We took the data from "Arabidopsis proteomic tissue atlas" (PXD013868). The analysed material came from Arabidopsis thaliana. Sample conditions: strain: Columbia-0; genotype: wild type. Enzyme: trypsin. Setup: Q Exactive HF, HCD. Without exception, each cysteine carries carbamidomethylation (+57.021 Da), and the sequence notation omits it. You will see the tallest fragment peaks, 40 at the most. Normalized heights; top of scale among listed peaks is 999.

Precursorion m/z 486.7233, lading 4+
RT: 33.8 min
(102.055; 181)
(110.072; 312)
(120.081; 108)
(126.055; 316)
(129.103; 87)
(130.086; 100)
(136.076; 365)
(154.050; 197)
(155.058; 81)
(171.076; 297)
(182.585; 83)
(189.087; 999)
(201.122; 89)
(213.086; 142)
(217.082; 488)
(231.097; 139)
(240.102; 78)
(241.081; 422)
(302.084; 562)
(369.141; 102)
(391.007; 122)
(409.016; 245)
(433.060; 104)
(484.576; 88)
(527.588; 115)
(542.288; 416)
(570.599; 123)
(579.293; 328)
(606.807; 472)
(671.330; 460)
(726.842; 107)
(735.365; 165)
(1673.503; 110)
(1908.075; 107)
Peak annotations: a2 189.087; b2 217.082; y10 2+ 606.807; y11 2+ 671.330; y9 2+ 542.288; Imm-Y 136.076; y5 579.293; Imm-E 102.055; y12 2+ 735.365; y12-NH3 2+ 726.842
ID: SEEEQEEGYRKPSYGR [90%]
Modifications: none
Theoretical neutral mass: 1942.8657 Da
Intensity explained: 49%
Bonds covered: 6 of 15
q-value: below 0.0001
From protein: Uncharacterized protein At5g39570 (At5g39570, Q9FKA5)
Location: 244-259
Taxon: Arabidopsis thaliana